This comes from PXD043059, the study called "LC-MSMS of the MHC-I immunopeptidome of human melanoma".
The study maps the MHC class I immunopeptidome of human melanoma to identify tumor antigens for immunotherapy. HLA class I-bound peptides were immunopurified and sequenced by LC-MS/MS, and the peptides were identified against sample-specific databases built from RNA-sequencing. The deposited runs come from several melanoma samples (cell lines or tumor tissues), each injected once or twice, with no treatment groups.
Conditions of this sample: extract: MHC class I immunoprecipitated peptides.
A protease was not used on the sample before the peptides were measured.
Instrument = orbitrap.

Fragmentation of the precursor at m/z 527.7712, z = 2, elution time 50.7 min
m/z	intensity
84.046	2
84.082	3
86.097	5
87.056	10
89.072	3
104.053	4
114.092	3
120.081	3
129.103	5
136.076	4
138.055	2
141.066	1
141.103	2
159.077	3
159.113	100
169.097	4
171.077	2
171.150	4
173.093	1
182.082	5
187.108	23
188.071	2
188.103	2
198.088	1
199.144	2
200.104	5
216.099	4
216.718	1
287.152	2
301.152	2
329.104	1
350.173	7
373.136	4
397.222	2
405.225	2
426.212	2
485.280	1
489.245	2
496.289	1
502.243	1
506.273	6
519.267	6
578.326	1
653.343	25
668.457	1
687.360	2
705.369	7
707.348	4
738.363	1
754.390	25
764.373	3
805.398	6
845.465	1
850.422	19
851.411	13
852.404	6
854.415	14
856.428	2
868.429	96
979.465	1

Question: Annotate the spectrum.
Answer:
a2: 159.113
y7: 868.429
y6: 754.390
y5: 653.343
b2: 187.108
y7-H2O: 850.422
y7-NH3: 851.411
Imm-N: 87.056
b6: 705.369
y3: 350.173
internal NTFR: 519.267
y4: 506.273
y1: 182.082
Imm-Y: 136.076
internal NT: 216.099
b2-H2O: 169.097
Imm-F: 120.081
b3: 301.152
y7-NH3^2+: 426.212
y4-NH3: 489.245
b6-H2O: 687.360
internal TFR: 405.225
internal NT-CO: 188.103
b8-NH3: 856.428
internal NT-H2O: 198.088

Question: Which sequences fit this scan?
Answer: SVNTFRPAY, probability 0.99